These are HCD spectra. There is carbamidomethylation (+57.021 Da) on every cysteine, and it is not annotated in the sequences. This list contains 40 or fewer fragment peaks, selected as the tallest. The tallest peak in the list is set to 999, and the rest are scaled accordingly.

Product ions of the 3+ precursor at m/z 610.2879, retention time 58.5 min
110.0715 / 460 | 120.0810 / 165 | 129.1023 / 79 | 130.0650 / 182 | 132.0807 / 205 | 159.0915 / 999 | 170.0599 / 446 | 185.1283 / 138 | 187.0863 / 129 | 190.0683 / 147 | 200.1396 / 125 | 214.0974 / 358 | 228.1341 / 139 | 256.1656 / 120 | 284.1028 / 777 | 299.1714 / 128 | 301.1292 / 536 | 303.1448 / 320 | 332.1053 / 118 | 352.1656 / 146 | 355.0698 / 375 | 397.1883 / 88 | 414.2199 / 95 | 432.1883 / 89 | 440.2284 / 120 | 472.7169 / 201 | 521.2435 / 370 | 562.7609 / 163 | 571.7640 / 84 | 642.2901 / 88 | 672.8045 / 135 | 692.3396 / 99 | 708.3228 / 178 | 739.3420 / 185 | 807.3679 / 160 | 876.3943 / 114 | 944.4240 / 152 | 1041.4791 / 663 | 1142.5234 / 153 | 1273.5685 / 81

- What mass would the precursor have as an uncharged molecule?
  Result 1827.842 Da; calc: (m/z − 1.00728) × 3.

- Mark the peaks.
  110.0715 imm(H) | 120.0810 imm(F) | 159.0915 imm(W) | 185.1283 int LA | 200.1396 int NL-CO | 228.1341 int NL | 256.1656 int LAA | 284.1028 b2-NH3 | 299.1714 int NLA | 301.1292 b2 | 303.1448 y2 | 397.1883 b3-NH3 | 432.1883 y3 | 472.7169 y7^2+ | 521.2435 y8^2+ | 562.7609 y9-H2O^2+ | 571.7640 y9^2+ | 672.8045 y11^2+ | 692.3396 y5 | 708.3228 y12^2+ | 739.3420 int PHDFIE | 807.3679 y6 | 944.4240 y7 | 1041.4791 y8 | 1142.5234 y9 | 1273.5685 y10

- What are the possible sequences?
  WNLAAMTPHDFIEHF (prob. 0.99)